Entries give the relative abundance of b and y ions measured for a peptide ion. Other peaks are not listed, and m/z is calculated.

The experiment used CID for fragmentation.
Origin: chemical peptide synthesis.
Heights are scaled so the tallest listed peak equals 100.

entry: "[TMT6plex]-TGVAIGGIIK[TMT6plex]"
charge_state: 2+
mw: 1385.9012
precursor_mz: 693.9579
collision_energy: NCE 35
mz: [331.218, 376.276, 388.239, 487.308, 489.360, 558.345, 602.444, 659.465, 671.429, 716.487, 728.450, 785.472, 829.571, 898.556, 900.608, 999.676, 1011.640, 1056.698]
intensity: [12, 53, 20, 59, 41, 75, 8, 24, 75, 100, 20, 19, 44, 34, 62, 7, 35, 24]
assignment: ["b(1)", "y(1)", "b(2)", "b(3)", "y(2)", "b(4)", "y(3)", "y(4)", "b(5)", "y(5)", "b(6)", "b(7)", "y(6)", "b(8)", "y(7)", "y(8)", "b(9)", "y(9)"]

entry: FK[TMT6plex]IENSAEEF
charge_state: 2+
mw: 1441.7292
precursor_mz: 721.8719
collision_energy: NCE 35
mz: [295.129, 424.171, 474.771, 495.209, 505.334, 510.290, 574.811, 582.241, 618.418, 639.332, 648.338, 696.284, 747.460, 825.326, 861.503, 938.410, 948.535, 1019.572, 1148.615, 1277.657]
intensity: [4, 3, 1, 3, 9, 4, 19, 10, 9, 100, 14, 5, 11, 4, 10, 5, 8, 23, 28, 1]
assignment: ["y(2)", "y(3)", "b(6)^2", "y(4)", "b(2)", "b(7)^2", "b(8)^2", "y(5)", "b(3)", "b(9)^2", "y(9)^2", "y(6)", "b(4)", "y(7)", "b(5)", "y(8)", "b(6)", "b(7)", "b(8)", "b(9)"]

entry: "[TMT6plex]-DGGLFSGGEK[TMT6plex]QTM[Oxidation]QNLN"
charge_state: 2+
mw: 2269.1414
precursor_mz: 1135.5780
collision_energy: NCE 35
mz: [345.197, 459.240, 572.324, 704.359, 719.393, 767.917, 806.425, 818.441, 863.446, 891.958, 920.468, 955.988, 1013.009, 1049.510, 1069.551, 1221.646, 1406.768, 1407.710, 1464.731, 1534.827, 1551.763, 1635.874, 1925.959]
intensity: [29, 14, 21, 14, 36, 21, 21, 29, 14, 14, 7, 21, 100, 50, 79, 7, 21, 14, 7, 29, 14, 14, 21]
assignment: ["b(1)", "b(3)", "b(4)", "y(10)^2", "b(5)", "b(11)^2", "b(6)", "b(12)^2", "b(7)", "b(13)^2", "b(8)", "b(14)^2", "b(15)^2", "b(9)", "b(16)^2", "y(8)", "b(10)", "y(10)", "y(11)", "b(11)", "y(12)", "b(12)", "y(16)"]

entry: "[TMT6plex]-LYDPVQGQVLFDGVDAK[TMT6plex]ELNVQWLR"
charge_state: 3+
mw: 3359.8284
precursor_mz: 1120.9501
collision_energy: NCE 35
mz: [343.254, 464.772, 474.282, 506.318, 602.341, 621.345, 701.409, 707.922, 718.397, 743.441, 800.954, 815.452, 817.466, 850.488, 878.999, 928.536, 936.512, 945.524, 1002.546, 1010.047, 1057.579, 1066.589, 1130.604, 1152.636, 1180.152, 1208.663, 1217.157, 1229.673, 1272.692, 1273.699, 1322.226, 1330.720, 1342.757, 1370.753, 1414.837, 1428.266, 1444.284, 1485.874, 1489.825, 1509.798, 1537.324, 1593.866, 1600.901, 1604.852, 1756.991, 1760.942, 1872.018, 1875.969]
intensity: [2, 1, 1, 4, 2, 46, 2, 1, 2, 25, 4, 3, 5, 1, 30, 5, 4, 5, 2, 2, 8, 6, 3, 3, 1, 7, 6, 4, 3, 4, 1, 4, 3, 100, 2, 8, 3, 7, 2, 9, 1, 7, 4, 22, 8, 1, 2, 8]
assignment: ["b(1)", "y(7)^2", "y(3)", "b(2)", "y(4)", "b(3)", "y(5)", "y(9)^2", "b(4)", "y(10)^2", "y(11)^2", "y(6)", "b(5)", "y(12)^2", "y(13)^2", "y(7)", "y(14)^2", "b(6)", "b(7)", "y(15)^2", "y(8)", "y(16)^2", "b(8)", "b(17)^2", "y(18)^2", "y(19)^2", "b(18)^2", "b(9)", "y(20)^2", "b(19)^2", "y(21)^2", "b(20)^2", "b(10)", "y(22)^2", "y(9)", "y(23)^2", "b(22)^2", "y(10)", "b(11)", "y(24)^2", "b(23)^2", "b(24)^2", "y(11)", "b(12)", "y(13)", "b(14)", "y(14)", "b(15)"]

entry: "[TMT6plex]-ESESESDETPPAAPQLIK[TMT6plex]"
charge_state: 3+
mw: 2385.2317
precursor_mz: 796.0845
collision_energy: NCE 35
mz: [376.276, 414.281, 449.800, 489.360, 533.845, 575.287, 582.371, 602.444, 632.895, 662.319, 697.416, 730.502, 754.930, 827.555, 862.967, 878.394, 898.592, 969.629, 993.421, 1014.520, 1066.682, 1122.464, 1163.735, 1223.511, 1488.654, 1559.691]
intensity: [8, 10, 2, 5, 1, 2, 100, 4, 6, 2, 1, 2, 4, 37, 1, 2, 5, 1, 2, 1, 4, 4, 7, 29, 1, 3]
assignment: ["y(1)", "y(5)^2", "y(6)^2", "y(2)", "y(8)^2", "b(3)", "y(9)^2", "y(3)", "y(10)^2", "b(4)", "y(11)^2", "y(4)", "y(12)^2", "y(5)", "y(14)^2", "b(6)", "y(6)", "y(7)", "b(7)", "y(17)^2", "y(8)", "b(8)", "y(9)", "b(9)", "b(12)", "b(13)"]

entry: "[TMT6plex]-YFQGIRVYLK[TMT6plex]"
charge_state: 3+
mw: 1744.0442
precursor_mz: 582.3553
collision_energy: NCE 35
mz: [188.642, 326.715, 376.276, 393.234, 454.300, 489.360, 497.787, 510.842, 539.353, 540.302, 547.321, 603.382, 628.853, 652.423, 668.361, 676.916, 685.395, 725.382, 751.492, 838.466, 1077.698, 1369.783]
intensity: [3, 4, 100, 19, 10, 66, 71, 5, 21, 26, 11, 16, 26, 81, 25, 70, 34, 48, 63, 20, 8, 1]
assignment: ["y(1)^2", "y(3)^2", "y(1)", "b(1)", "y(5)^2", "y(2)", "b(6)^2", "y(6)^2", "y(7)^2", "b(2)", "b(7)^2", "y(8)^2", "b(8)^2", "y(3)", "b(3)", "y(9)^2", "b(9)^2", "b(4)", "y(4)", "b(5)", "y(7)", "b(9)"]

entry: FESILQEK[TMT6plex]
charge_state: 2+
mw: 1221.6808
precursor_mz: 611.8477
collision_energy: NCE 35
mz: [277.118, 364.150, 373.734, 376.276, 473.792, 477.234, 505.318, 538.313, 590.318, 633.377, 718.377, 746.461, 847.420, 859.545, 946.577]
intensity: [12, 14, 16, 86, 37, 17, 60, 6, 100, 79, 26, 57, 15, 9, 15]
assignment: ["b(2)", "b(3)", "y(4)^2", "y(1)", "y(6)^2", "b(4)", "y(2)", "y(7)^2", "b(5)", "y(3)", "b(6)", "y(4)", "b(7)", "y(5)", "y(6)"]